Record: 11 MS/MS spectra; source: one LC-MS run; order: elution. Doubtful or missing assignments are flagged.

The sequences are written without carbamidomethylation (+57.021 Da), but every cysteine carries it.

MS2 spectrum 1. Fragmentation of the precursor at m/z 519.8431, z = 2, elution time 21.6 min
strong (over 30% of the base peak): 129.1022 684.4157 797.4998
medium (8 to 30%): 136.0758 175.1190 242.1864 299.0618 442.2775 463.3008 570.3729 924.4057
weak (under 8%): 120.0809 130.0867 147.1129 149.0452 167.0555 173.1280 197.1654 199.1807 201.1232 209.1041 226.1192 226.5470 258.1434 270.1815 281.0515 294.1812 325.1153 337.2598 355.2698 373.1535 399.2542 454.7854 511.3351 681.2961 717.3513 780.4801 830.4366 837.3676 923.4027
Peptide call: LKLNKPAVR
Reliability: 99%
Mods: none
Molecular formula: C47H87N15O11
Backbone bonds with an ion: 6 of 8
Precursor neutral mass: 1037.672 Da
Peptide ends: one end was not made by the enzyme
Peak assignments:
175.12 y1+
242.19 b2+
337.26 b3-H2O+
355.27 b3+
399.25 y7++
442.28 y4+
454.79 y8-NH3++
463.30 y8++
511.34 precursor-NH3++
570.37 y5+
684.42 y6+
780.48 y7-NH3+
797.50 y7+

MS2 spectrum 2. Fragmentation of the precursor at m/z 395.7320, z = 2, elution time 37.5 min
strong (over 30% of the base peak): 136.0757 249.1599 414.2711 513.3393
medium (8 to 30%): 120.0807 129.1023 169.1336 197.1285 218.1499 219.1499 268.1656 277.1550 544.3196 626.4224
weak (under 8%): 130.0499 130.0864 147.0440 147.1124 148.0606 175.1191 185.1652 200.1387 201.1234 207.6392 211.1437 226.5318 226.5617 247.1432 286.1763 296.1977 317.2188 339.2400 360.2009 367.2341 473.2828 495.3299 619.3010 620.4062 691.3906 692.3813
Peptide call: VFALANR
Reliability: 75%
Precursor neutral mass: 789.449 Da
Peak assignments:
120.08 imm(F)
175.12 y1+
219.15 a2+
247.14 b2+
360.20 y3+
473.28 y4+
544.32 y5+
691.39 y6+

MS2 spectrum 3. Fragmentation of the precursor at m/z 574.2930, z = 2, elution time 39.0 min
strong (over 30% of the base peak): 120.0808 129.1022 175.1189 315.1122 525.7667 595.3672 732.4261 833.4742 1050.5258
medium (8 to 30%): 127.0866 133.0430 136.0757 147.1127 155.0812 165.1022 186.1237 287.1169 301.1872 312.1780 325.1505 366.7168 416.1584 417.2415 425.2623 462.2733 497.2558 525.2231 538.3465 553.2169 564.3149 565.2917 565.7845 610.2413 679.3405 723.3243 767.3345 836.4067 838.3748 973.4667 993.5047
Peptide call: PGCTHGIIHR
Reliability: 99%
Mods: only the fixed ones
Molecular formula: C48H78N18O13S
Backbone bonds with an ion: 9 of 9
Precursor neutral mass: 1146.571 Da
Peptide ends: one end was not made by the enzyme
Peak assignments:
127.09 a2+
133.04 imm(C(cam))
155.08 b2+
175.12 y1+
287.12 a3+
312.18 y2+
315.11 b3+
366.72 y6++
416.16 b4+
417.24 y7++
425.26 y3+
497.26 y8++
525.22 a5+
525.77 y9++
538.35 y4+
553.22 b5+
565.29 precursor-H2O++
565.78 precursor-NH3++
595.37 y5+
610.24 b6+
723.32 b7+
732.43 y6+
833.47 y7+
836.41 b8+
973.47 b9+
993.50 y8+
1050.53 y9+

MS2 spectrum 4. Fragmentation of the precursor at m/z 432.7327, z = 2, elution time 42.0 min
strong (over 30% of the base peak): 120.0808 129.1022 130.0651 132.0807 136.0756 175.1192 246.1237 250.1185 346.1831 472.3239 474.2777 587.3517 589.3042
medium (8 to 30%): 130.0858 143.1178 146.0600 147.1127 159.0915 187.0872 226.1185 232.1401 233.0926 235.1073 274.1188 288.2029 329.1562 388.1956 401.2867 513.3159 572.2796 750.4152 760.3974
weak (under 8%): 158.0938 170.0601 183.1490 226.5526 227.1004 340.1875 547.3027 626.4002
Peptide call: NYDALIR
Reliability: 99%
Mods: none
Molecular formula: C38H61N11O12
Backbone bonds with an ion: 6 of 6
Precursor neutral mass: 863.451 Da
Peptide ends: one end was not made by the enzyme
Peak assignments:
136.08 imm(Y)
158.09 y1-NH3+
175.12 y1+
250.12 a2+
288.20 y2+
401.29 y3+
472.32 y4+
587.35 y5+
750.42 y6+

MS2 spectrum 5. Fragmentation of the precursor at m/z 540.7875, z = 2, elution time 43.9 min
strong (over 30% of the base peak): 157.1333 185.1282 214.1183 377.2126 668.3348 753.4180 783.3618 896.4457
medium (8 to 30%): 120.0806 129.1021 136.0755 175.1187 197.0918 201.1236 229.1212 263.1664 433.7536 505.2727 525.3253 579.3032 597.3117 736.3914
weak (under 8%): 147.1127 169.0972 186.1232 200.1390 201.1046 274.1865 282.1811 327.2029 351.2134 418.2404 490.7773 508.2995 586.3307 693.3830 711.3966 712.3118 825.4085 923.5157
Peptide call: AIIDYSTARA
Reliability: 99%
Mods: none
Molecular formula: C47H77N13O16
Backbone bonds with an ion: 5 of 9
Precursor neutral mass: 1079.560 Da
Peptide ends: one end was not made by the enzyme
Peak assignments:
136.08 imm(Y)
157.13 a2+
185.13 b2+
418.24 y4+
505.27 y5+
668.33 y6+
783.36 y7+
896.45 y8+

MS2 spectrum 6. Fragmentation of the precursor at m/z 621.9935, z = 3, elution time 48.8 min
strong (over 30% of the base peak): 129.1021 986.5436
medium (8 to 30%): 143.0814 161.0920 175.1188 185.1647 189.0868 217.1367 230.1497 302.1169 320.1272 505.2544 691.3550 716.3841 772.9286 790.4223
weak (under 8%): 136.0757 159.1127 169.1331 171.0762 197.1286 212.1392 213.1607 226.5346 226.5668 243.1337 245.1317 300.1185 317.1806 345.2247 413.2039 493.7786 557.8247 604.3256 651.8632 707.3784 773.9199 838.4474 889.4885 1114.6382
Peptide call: STMIESTKPVVSVCAVR
Reliability: 99%
Mods: only the fixed ones
Molecular formula: C78H138N22O26S2
Backbone bonds with an ion: 13 of 16
Precursor neutral mass: 1862.959 Da
Peptide ends: one end was not made by the enzyme
Peak assignments:
161.09 a2+
169.13 int PV-CO
171.08 b2-H2O+
175.12 y1+
189.09 b2+
197.13 int PV
212.14 int TK-H2O
217.14 int MI-CO
230.15 int TK
243.13 int IE
245.13 int MI
302.12 b3-H2O+
317.18 int STK
320.13 b3+
345.22 y3+
493.78 y9++
505.25 y4+
557.82 y10++
604.33 y5+
651.86 y12++
691.36 y6+
707.38 y13-H2O++
716.38 y13++
772.93 y14++
790.42 y7+
838.45 y15++
889.49 y8+
986.54 y9+
1114.64 y10+

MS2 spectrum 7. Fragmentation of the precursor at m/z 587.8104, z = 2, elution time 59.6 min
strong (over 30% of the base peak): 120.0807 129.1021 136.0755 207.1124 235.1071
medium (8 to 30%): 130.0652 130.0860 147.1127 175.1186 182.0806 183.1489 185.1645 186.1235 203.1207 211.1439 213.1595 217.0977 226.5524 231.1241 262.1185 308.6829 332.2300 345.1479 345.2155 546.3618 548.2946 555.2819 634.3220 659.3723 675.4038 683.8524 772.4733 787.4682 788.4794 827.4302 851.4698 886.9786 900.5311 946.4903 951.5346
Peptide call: YALSGKPLYY
Reliability: 80%
Precursor neutral mass: 1173.606 Da
Peak assignments:
136.08 imm(Y)
182.08 y1+
207.11 a2+
217.10 b2-H2O+
235.11 b2+
345.15 y2+
555.28 y4+
827.43 y7+

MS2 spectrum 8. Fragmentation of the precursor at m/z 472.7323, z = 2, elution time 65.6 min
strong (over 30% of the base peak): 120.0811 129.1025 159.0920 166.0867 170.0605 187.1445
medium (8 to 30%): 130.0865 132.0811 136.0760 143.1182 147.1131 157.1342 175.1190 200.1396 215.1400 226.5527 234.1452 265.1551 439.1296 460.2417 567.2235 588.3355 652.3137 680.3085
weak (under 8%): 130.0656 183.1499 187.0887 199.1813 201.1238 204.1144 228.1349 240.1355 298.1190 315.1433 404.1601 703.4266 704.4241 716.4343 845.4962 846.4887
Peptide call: KCDYIVF
Reliability: 95%
Mods: only the fixed ones
Molecular formula: C44H65N9O12S
Backbone bonds with an ion: 4 of 6
Precursor neutral mass: 943.450 Da
Peptide ends: one end was not made by the enzyme
Peak assignments:
120.08 imm(F)
136.08 imm(Y)
166.09 y1+
265.16 y2+
404.16 b3+
439.13 int CDY
567.22 b4+
652.31 a5+
680.31 b5+

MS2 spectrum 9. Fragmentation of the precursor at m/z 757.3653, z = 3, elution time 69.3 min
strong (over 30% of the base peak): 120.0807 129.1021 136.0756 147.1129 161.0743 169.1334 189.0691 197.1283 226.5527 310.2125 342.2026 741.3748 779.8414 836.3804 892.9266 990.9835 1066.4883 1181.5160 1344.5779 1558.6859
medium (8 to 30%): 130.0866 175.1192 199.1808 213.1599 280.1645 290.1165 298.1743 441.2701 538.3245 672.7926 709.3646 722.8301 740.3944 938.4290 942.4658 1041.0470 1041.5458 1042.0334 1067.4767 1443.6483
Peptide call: GMTPVLIDVYDQNDNRYEK
Reliability: 99%
Mods: none
Molecular formula: C98H152N26O34S
Backbone bonds with an ion: 13 of 18
Precursor neutral mass: 2269.074 Da
Peptide ends: one end was not made by the enzyme
Peak assignments:
129.10 y1-H2O+
130.09 y1-NH3+
136.08 imm(Y)
147.11 y1+
161.07 a2+
169.13 int PV-CO
189.07 b2+
197.13 int PV
213.16 int VL
280.16 int TPV-H2O
290.12 b3+
298.17 int TPV
310.21 int PVL
342.20 int LID
441.27 int VLID
538.32 int PVLID
672.79 y10++
709.36 y5+
779.84 y12++
836.38 y13++
892.93 y14++
938.43 y7+
942.47 y15++
990.98 y16++
1066.49 y8+
1181.52 y9+
1344.58 y10+
1443.65 y11+
1558.69 y12+

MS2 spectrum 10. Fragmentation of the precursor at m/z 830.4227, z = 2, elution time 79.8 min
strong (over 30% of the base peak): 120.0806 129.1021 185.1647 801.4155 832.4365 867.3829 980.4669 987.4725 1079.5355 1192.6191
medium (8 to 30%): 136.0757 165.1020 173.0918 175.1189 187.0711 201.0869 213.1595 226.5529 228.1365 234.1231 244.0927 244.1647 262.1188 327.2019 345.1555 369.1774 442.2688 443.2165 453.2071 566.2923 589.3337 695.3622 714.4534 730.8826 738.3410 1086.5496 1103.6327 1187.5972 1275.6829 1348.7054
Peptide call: AEANGDMEKAIEILR
Reliability: 40%
Precursor neutral mass: 1658.831 Da
Peak assignments:
173.09 a2+
175.12 y1+
201.09 b2+
714.45 y6+

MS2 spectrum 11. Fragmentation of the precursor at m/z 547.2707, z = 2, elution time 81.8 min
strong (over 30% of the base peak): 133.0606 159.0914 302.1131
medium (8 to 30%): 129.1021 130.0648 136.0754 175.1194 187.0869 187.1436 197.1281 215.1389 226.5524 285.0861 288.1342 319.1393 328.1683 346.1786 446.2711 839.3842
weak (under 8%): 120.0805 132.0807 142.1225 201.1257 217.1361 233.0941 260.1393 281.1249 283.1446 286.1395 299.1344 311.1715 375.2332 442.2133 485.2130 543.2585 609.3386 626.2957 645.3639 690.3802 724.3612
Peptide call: ITMLGGTTWN
Reliability: 65%
Precursor neutral mass: 1092.527 Da
Peak assignments:
133.06 y1+
159.09 imm(W)
187.14 a2+
197.13 b2-H2O+
215.14 b2+
233.09 int TM
260.14 int TW-CO
288.13 int TW
302.11 y2-NH3+
319.14 y2+
328.17 b3-H2O+
346.18 b3+

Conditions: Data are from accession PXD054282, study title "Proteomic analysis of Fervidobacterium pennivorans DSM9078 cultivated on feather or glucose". This one is from Fervidobacterium pennivorans DSM 9078. Conditions of this sample: strain: DSM 9078; genome: CP003260. Proteins were subjected to digestion with trypsin. MS instrument: Orbitrap Exploris 480.